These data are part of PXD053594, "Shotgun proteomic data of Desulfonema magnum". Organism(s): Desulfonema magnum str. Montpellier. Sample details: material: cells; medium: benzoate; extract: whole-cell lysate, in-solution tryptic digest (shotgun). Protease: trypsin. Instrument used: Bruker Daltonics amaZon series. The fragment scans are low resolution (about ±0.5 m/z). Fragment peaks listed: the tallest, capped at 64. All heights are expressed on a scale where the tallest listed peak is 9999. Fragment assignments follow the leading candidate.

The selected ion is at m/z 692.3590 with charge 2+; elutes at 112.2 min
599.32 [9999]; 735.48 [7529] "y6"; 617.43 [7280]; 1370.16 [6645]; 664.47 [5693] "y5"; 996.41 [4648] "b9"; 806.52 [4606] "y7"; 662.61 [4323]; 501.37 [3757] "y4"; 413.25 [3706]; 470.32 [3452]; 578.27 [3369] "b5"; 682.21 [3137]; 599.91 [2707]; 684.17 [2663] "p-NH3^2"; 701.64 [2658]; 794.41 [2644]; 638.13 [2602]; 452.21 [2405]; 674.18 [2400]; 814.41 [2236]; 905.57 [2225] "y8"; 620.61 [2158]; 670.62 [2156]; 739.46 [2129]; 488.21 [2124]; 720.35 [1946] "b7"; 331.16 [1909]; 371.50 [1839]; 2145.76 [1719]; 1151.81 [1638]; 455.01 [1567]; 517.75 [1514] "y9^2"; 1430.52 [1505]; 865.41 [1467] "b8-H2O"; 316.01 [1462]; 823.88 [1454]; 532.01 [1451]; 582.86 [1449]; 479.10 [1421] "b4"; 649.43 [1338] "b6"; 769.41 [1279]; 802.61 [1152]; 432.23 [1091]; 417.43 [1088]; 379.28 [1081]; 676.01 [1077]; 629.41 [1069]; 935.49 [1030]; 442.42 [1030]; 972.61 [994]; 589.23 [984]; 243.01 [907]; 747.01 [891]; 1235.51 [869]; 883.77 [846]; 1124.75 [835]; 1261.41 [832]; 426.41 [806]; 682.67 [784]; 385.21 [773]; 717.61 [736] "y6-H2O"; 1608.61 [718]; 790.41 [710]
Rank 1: YGEEVAAYIQLK, 0.99
Precursor error: -3.4 ppm
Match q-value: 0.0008
Organism: Desulfonema magnum
Order not fixed by the main ion series: Y1-E3, Q10-K12